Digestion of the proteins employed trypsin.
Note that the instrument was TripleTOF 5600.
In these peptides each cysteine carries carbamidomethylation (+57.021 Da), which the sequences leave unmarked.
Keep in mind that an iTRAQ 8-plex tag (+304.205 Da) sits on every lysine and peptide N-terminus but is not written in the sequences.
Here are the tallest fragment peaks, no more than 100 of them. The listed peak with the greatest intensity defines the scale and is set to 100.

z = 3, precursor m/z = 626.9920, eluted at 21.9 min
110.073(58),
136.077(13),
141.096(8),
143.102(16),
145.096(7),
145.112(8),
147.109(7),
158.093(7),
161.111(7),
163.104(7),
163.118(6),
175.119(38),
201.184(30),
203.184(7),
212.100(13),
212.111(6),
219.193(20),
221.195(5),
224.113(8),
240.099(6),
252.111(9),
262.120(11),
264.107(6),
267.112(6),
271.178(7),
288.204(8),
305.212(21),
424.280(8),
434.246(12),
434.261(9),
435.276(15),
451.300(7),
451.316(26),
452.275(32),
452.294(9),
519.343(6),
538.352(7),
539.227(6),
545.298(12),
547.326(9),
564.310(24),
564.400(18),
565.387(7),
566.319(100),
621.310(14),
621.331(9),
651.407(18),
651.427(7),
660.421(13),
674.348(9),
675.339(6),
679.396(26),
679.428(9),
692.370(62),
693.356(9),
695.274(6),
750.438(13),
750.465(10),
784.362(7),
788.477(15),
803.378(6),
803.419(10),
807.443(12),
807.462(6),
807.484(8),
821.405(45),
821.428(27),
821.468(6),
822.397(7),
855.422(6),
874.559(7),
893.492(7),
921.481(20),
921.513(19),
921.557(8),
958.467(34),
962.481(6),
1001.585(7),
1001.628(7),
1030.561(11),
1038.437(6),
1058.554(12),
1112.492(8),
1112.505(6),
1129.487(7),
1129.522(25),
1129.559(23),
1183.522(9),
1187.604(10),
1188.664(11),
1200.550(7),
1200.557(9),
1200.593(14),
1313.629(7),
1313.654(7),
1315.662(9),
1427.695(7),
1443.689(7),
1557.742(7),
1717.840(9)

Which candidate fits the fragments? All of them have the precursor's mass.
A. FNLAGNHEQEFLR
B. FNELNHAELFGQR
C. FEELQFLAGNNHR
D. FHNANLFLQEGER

The answer is A.

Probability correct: 0.99
Annotated peaks: 175.119 y1 +R; 288.204 y2 +L; 435.276 y3 +F; 564.310 y4 +E; 692.370 y5 +Q; 821.405 y6 +E; 958.467 y7 +H; 1129.522 y9 +GN; 1200.593 y10 +A; 1313.654 y11 +L; 1427.695 y12 +N; 452.275 b1 +F; 566.319 b2 +N; 679.396 b3 +L; 750.438 b4 +A; 807.462 b5 +G; 921.513 b6 +N; 1058.554 b7 +H; 1187.604 b8 +E; 1315.662 b9 +Q; 158.093 y1-NH3; 271.178 y2-NH3; 674.348 y5-H2O; 675.339 y5-NH3; 803.419 y6-H2O; 1112.505 y9-NH3; 1183.522 y10-NH3; 424.280 a1; 651.407 a3; 1030.561 a7; 621.331 p-NH3+++; 110.073 Imm-H; 305.212 tag ion